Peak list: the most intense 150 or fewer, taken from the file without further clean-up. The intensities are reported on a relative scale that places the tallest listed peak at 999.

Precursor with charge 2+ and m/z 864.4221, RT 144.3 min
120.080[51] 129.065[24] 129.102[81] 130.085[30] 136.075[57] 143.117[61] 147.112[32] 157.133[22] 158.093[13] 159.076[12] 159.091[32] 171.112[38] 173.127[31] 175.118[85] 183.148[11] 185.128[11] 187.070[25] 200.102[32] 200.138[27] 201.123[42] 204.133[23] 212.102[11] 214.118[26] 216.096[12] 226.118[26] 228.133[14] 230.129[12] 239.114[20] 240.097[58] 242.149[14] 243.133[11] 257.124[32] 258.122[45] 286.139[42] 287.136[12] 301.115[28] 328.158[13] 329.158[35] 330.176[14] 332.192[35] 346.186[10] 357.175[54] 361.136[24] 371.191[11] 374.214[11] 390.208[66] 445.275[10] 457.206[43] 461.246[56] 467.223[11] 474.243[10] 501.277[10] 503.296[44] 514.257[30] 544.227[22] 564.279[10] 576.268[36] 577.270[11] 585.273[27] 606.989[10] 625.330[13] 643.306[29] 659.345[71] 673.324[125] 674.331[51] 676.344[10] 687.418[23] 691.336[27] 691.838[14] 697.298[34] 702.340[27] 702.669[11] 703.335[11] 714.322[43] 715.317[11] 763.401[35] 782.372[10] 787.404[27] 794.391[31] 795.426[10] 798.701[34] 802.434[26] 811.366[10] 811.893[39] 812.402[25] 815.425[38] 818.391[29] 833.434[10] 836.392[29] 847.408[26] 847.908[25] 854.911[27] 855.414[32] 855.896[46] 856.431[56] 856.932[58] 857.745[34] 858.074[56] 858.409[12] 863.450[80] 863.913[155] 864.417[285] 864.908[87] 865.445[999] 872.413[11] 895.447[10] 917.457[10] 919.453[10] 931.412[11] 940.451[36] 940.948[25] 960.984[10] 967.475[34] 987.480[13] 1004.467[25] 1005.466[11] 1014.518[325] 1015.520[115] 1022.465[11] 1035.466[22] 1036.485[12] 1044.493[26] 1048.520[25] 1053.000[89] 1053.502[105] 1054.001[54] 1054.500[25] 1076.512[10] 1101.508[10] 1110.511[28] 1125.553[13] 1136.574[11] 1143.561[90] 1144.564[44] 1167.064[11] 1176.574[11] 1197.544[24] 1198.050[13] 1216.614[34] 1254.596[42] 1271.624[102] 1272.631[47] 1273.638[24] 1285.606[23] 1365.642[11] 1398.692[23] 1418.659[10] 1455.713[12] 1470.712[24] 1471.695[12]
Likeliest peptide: WAAQQEPDDALITNR
Confidence in the match: 99%
Lower-ranked matches: n/a
Molecular formula: C74H114N22O26
Intensity explained: 29%
Stretches of unproven order: W1-A2, A10-L11, T13-N14
Peak labels: 1014.518 (y9), 864.417 (prec^2+), 1015.520 (y9 isotope), 1271.624 (y11), 1143.561 (y10), 175.118 (y1), 390.208 (y3), 1272.631 (y11 isotope), 855.896 (prec-NH3^2+), 258.122 (b2), 1144.564 (y10 isotope), 503.296 (y4), 714.322 (b6), 457.206 (internal AQQE), 1254.596 (y11-NH3), 329.158 (b3), 697.298 (b6-NH3), 159.091 (immonium W), 855.414 (prec-H2O^2+), 691.336 (y12-H2O^2+), 585.273 (b5), 802.434 (y7), 1470.712 (y13), 1273.638 (y11 2nd isotope), 687.418 (y6), 691.838 (y12-H2O^2+ isotope), 158.093 (y1-NH3), 1125.553 (y10-H2O), 328.158 (internal AQQ), 230.129 (a2), 917.457 (y8), 811.366 (b7)

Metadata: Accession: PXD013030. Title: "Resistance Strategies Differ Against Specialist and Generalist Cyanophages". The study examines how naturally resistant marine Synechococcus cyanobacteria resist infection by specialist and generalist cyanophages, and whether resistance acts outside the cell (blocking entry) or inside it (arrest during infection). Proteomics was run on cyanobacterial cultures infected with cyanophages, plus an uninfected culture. Sample conditions: organism: Synechococcus; treatment: cyanophage infection. The proteins underwent trypsin digestion. The fragmentation method was HCD, and the measurements were made on Q Exactive.